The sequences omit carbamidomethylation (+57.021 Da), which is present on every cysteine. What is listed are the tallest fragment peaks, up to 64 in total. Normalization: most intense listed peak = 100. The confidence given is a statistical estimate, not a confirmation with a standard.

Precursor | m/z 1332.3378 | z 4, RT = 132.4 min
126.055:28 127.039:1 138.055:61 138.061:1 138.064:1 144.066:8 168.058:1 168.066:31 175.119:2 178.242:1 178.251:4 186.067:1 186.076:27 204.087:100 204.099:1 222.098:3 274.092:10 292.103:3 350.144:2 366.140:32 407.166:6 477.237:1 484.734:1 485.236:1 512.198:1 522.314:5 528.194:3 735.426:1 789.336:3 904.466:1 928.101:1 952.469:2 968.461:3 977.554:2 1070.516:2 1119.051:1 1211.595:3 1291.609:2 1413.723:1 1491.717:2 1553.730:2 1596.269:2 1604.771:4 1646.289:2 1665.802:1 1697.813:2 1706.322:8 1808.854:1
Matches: {"INGTQICPNDLVAFHDFSSDLENVPHLR with an N-glycan of about 2118 Da, composition not settled": "fairly high"}
Labelled peaks:
126.055 28 unknown
127.039 1 unknown
138.055 61 ox HexNAc fragment
138.061 1 unknown
138.064 1 unknown
144.066 8 ox HexNAc fragment
168.058 1 unknown
168.066 31 ox HexNAc-2H2O
175.119 2 y1
178.242 1 unknown
178.251 4 unknown
186.067 1 unknown
186.076 27 ox HexNAc-H2O
204.087 100 ox HexNAc
204.099 1 unknown
222.098 3 unknown
274.092 10 unknown
292.103 3 unknown
350.144 2 unknown
366.140 32 ox HexHexNAc
407.166 6 unknown
477.237 1 unknown
484.734 1 unknown
485.236 1 unknown
512.198 1 ox HexHexNAcFuc
522.314 5 y4
528.194 3 ox Hex2HexNAc
735.426 1 y6
789.336 3 unknown
904.466 1 unknown
928.101 1 unknown
952.469 2 unknown
968.461 3 unknown
977.554 2 y8
1070.516 2 unknown
1119.051 1 unknown
1211.595 3 y21^2
1291.609 2 y22^2
1413.723 1 y12
1491.717 2 unknown
1553.730 2 unknown
1596.269 2 unknown
1604.771 4 Y0^2
1646.289 2 unknown
1665.802 1 y14
1697.813 2 unknown
1706.322 8 Y1^2
1808.854 1 unknown

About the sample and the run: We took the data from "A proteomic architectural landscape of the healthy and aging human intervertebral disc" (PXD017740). Organism(s): Homo sapiens. Recorded for this sample: material: intervertebral disc; extract: 4M guanidine hydrochloride extract, tryptic peptides; fraction: high pH reversed-phase fraction 2. Proteolysis was carried out with trypsin. MS instrument: Orbitrap Fusion Lumos | fragmentation: HCD.